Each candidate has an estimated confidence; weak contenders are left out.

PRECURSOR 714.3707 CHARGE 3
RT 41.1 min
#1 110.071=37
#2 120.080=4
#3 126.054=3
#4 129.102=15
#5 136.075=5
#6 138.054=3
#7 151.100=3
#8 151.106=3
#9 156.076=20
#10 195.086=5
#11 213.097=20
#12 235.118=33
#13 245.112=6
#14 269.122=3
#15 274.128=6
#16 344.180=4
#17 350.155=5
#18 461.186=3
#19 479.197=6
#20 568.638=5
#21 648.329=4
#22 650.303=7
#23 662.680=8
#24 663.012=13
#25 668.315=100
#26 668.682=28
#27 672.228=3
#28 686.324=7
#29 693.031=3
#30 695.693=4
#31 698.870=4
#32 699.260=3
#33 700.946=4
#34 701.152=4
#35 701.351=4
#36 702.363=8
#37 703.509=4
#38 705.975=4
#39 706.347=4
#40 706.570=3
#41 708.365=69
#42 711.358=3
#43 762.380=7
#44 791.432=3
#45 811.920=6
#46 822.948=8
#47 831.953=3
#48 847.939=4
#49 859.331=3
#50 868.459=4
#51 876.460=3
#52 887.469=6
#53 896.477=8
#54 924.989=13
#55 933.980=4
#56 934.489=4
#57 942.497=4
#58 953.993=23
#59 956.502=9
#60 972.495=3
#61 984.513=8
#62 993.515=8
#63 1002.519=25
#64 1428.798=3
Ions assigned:
y1: 156.076
y2: 213.097
y3: 350.155
y4: 479.197
y13^2: 762.380
y14^2: 811.920
y15^2: 868.459
y17^2: 953.993
y18^2: 1002.519
y18^3: 668.682
b2: 235.118
b15^2: 831.953
b16^2: 896.477
b18^2: 993.515
y2-H2O: 195.086
y4-H2O: 461.186
b3-H2O: 274.128
b15-H2O^2: 822.948
b16-H2O^2: 887.469
b18-H2O^2: 984.513
prec-H2O^3: 708.365
internal PGN: 269.122
imm H: 110.071
imm F: 120.080
Shortlist:
1. HPGNLVIKQRFSGIDEHGH, 0.99
Mass error: -1.1 ppm; Intensity explained: 54%; Cleavages seen: 9 of 18; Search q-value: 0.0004; Protein: Nidogen-1 (NID1, P14543); Neutral mass: 2140.090 Da; Residues the ladder does not order: G3-N4, I7-D15

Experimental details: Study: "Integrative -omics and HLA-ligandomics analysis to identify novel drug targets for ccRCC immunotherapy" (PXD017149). The sample originates from Homo sapiens. Sample conditions: material: tumor tissue; clinical group: clear cell renal cell carcinoma; extract: HLA class II peptides (Tü39 and L243 immunoprecipitation). Digestion enzyme: none used. Tandem mass spectra were obtained on LTQ Orbitrap by means of HCD fragmentation.